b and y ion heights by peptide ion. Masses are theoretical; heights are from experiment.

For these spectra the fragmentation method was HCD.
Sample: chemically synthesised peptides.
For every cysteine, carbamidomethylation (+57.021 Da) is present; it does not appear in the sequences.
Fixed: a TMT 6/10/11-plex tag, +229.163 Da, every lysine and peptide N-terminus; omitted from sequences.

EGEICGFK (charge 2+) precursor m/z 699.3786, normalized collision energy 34
359.21 [709][b1] 370.70 [10][y4 2+] 376.28 [669][y1] 416.23 [180][b2] 523.34 [160][y2] 545.28 [999][b3] 580.37 [440][y3] 658.36 [370][b4]
740.40 [500][y4] 818.39 [170][b5] 853.48 [240][y5] 875.41 [130][b6] 982.52 [40][y6] 1022.48 [110][b7] 1039.54 [250][y7]

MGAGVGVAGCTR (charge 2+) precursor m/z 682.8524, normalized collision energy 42
175.12 [859][y1] 276.17 [220][y2] 361.21 [519][b1] 418.23 [430][b2] 436.20 [50][y3] 489.27 [300][b3] 493.22 [160][y4] 546.29 [679][b4]
564.26 [160][y5] 645.36 [340][b5] 663.32 [60][y6] 702.38 [999][b6] 720.35 [230][y7] 801.45 [320][b7] 819.41 [50][y8] 872.49 [140][b8]
876.44 [140][y9] 929.51 [100][b9] 947.47 [100][y10] 1004.49 [310][y11]

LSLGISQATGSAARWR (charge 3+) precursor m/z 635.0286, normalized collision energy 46
175.12 [260][y1] 330.19 [20][y5 2+] 343.25 [230][b1] 361.20 [100][y2] 373.71 [10][y6 2+] 402.22 [30][y7 2+] 430.29 [390][b2] 452.74 [20][y8 2+]
488.26 [10][y9 2+] 543.37 [250][b3] 552.29 [30][y10 2+] 588.34 [10][y4] 595.80 [10][y11 2+] 600.39 [999][b4] 659.37 [20][y5] 680.86 [20][y13 2+]
713.48 [200][b5] 780.92 [10][y15 2+] 800.51 [80][b6] 803.43 [40][y7] 904.47 [30][y8] 928.57 [20][b7] 975.51 [20][y9]

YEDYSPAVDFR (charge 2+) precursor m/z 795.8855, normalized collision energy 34
175.12 [80][y1] 322.19 [999][y2] 393.23 [60][b1] 437.21 [20][y3] 522.28 [60][b2] 637.30 [260][b3] 704.37 [40][y6] 791.40 [20][y7]
800.37 [90][b4] 887.40 [160][b5] 954.47 [110][y8] 1055.49 [60][b7] 1069.49 [30][y9] 1154.56 [30][b8] 1198.54 [30][y10] 1269.58 [240][b9]
1416.65 [10][b10]

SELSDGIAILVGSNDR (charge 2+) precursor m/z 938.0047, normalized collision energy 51
175.12 [999][y1] 290.15 [80][y2] 317.20 [599][b1] 404.19 [50][y3] 446.24 [939][b2] 491.22 [40][y4] 529.30 [40][y10 2+] 548.24 [70][y5]
559.33 [280][b3] 646.36 [150][b4] 647.31 [30][y6] 760.39 [80][y7] 761.39 [629][b5] 818.41 [929][b6] 931.49 [210][b7] 944.52 [20][y9]
1002.53 [120][b8] 1114.62 [40][y11] 1115.61 [20][b9]

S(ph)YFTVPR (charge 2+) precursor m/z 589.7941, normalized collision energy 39
175.12 [819][y1] 272.17 [999][y2] 371.24 [220][y3] 397.17 [310][b1] 472.29 [280][y4] 619.36 [330][y5] 707.30 [150][b3] 782.42 [390][y6]

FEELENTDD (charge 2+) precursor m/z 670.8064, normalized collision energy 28
134.04 [40][y1] 249.07 [240][y2] 350.12 [80][y3] 377.24 [30][b1] 464.16 [30][y4] 506.28 [80][b2] 635.32 [460][b3] 748.41 [639][b4]
877.45 [999][b5] 991.49 [450][b6] 1092.54 [120][b7]

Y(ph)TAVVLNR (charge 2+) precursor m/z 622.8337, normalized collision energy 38
175.12 [999][y1] 289.16 [160][y2] 402.25 [180][y3] 473.20 [150][b1] 501.31 [150][y4] 574.25 [70][b2] 600.38 [50][y5] 645.28 [300][b3]
671.42 [70][y6] 744.35 [559][b4] 772.47 [120][y7] 843.42 [360][b5] 956.51 [100][b6]